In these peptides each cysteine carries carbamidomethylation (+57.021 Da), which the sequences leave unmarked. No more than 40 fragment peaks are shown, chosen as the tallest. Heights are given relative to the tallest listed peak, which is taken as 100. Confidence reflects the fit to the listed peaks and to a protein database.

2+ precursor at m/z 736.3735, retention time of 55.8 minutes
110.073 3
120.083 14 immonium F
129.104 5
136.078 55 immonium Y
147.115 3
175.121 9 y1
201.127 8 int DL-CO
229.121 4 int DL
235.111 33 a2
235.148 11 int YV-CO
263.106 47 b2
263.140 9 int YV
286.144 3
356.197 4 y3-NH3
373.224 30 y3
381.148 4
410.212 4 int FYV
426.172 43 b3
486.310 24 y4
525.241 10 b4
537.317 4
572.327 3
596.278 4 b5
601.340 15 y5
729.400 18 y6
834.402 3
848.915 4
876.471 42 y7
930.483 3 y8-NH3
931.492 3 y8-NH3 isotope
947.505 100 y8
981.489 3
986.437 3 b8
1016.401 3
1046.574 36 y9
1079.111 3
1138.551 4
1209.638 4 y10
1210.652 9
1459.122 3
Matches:
1) DFYVAFQDLPTR - fairly confident, 90%
Modified residues: none
Monoisotopic mass: 1470.7143 Da
Precursor error: +12.3 ppm
Share of listed intensity explained: 91%
Cleavages seen: 9 of 11
Neutral mass: 1470.732 Da
Residues the ladder does not order: D1-F2, P10-T11

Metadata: The sample is from Homo sapiens. Digestion enzyme: trypsin. Fragmented using HCD.